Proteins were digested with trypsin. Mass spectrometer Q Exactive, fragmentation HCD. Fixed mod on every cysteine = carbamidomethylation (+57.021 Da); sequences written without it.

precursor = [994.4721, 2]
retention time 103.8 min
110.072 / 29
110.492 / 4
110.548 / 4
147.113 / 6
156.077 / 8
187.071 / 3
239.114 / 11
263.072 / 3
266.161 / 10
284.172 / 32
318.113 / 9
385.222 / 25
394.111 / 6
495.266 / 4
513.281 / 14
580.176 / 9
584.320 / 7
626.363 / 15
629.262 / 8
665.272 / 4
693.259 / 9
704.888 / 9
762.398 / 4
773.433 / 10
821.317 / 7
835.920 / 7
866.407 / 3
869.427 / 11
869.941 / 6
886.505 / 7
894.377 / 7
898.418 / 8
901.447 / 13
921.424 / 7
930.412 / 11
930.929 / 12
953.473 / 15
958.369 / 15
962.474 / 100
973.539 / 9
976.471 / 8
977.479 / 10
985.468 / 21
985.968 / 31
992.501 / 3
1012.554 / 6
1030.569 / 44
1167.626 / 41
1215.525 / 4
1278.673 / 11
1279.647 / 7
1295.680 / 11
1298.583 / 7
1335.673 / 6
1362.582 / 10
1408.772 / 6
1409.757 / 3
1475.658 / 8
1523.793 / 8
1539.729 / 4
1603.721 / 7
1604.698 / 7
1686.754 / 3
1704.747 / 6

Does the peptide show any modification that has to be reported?
Yes. Reportable: oxidation on M4.

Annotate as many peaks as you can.
147.113 -> y1 +K, 284.172 -> y2 +H, 385.222 -> y3 +T, 513.281 -> y4 +Q, 626.363 -> y5 +L, 773.433 -> y6 +F, 886.505 -> y7 +L, 973.539 -> y8 +S, 1030.569 -> y9 +G, 1167.626 -> y10 +H, 584.320 -> y10 2+, 1295.680 -> y11 +Q, 1408.772 -> y12 +L, 704.888 -> y12 2+, 1523.793 -> y13 +D, 762.398 -> y13 2+, 835.920 -> y14 2+ +M[Oxidation], 901.447 -> y15 2+ +M, 187.071 -> b2 +GE, 318.113 -> b3 +M, 580.176 -> b5 +M[Oxidation]D, 693.259 -> b6 +L, 821.317 -> b7 +Q, 958.369 -> b8 +H, 1215.525 -> b11 +GSL, 1362.582 -> b12 +F, 1475.658 -> b13 +L, 1603.721 -> b14 +Q, 1704.747 -> b15 +T, 921.424 -> b16 2+ +H, 266.161 -> y2-H2O, 495.266 -> y4-H2O, 1012.554 -> y9-H2O, 1278.673 -> y11-NH3, 629.262 -> b6-CH4SO, 894.377 -> b8-CH4SO, 1298.583 -> b12-CH4SO, 1539.729 -> b14-CH4SO, 1686.754 -> b15-H2O, 962.474 -> precursor-CH4SO 2+, 985.468 -> precursor-H2O 2+, 985.968 -> precursor-NH3 2+, 239.114 -> internal TH, 263.072 -> internal M[Oxidation]D, 394.111 -> internal MM[Oxidation]D, 110.072 -> imm H

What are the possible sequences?
GEMM[Oxidation]DLQHGSLFLQTHK, probability 0.99